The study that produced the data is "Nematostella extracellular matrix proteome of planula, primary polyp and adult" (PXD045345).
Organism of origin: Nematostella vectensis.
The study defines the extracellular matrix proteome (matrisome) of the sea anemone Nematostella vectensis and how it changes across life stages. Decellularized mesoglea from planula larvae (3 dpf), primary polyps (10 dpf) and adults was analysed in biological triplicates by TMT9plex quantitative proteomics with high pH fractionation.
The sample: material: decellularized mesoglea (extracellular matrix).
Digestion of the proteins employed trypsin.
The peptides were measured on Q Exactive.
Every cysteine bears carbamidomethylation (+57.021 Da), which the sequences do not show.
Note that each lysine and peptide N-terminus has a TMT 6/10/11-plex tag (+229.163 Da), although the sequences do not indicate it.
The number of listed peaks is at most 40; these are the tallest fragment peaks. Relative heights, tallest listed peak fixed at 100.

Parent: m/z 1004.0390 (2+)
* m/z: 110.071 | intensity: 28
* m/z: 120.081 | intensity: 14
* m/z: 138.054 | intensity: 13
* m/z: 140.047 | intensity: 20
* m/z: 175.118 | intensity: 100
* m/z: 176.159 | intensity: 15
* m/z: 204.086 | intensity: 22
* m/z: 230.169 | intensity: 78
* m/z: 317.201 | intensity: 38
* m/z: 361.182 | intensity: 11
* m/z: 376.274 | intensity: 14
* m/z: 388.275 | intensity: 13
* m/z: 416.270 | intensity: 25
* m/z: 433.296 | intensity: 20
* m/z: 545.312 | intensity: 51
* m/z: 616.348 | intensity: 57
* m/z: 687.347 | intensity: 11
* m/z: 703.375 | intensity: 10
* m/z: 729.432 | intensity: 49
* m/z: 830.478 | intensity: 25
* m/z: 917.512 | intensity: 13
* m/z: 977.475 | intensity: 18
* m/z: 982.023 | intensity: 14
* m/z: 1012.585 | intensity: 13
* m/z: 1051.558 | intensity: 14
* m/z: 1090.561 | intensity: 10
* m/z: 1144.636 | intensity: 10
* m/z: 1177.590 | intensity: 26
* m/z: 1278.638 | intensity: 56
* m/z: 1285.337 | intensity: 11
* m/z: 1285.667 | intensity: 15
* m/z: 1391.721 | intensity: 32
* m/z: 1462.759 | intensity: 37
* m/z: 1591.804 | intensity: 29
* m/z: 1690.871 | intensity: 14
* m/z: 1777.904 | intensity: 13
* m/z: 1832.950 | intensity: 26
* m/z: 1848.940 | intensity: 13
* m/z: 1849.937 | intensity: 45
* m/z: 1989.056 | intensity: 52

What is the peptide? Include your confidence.
SVEAITSINNFQIADR
Confidence: 99%
Alternative assignments: nothing close

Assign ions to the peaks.
120.081 (F immonium) | 175.118 (y1) | 230.169 (cleaved tag) | 317.201 (b1) | 361.182 (y3) | 388.275 (a2) | 416.270 (b2) | 545.312 (b3) | 616.348 (b4) | 729.432 (b5) | 830.478 (b6) | 917.512 (b7) | 977.475 (y8) | 1012.585 (b8-H2O) | 1090.561 (y9) | 1144.636 (b9) | 1177.590 (y10) | 1278.638 (y11) | 1391.721 (y12) | 1462.759 (y13) | 1591.804 (y14) | 1690.871 (y15) | 1832.950 (b15)

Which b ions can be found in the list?
b1, b2, b3, b4, b5, b6, b7, b9 and b15.

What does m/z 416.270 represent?
m/z 416.270 is due to b2, that is, the first 2 residues (SV), charge 1+.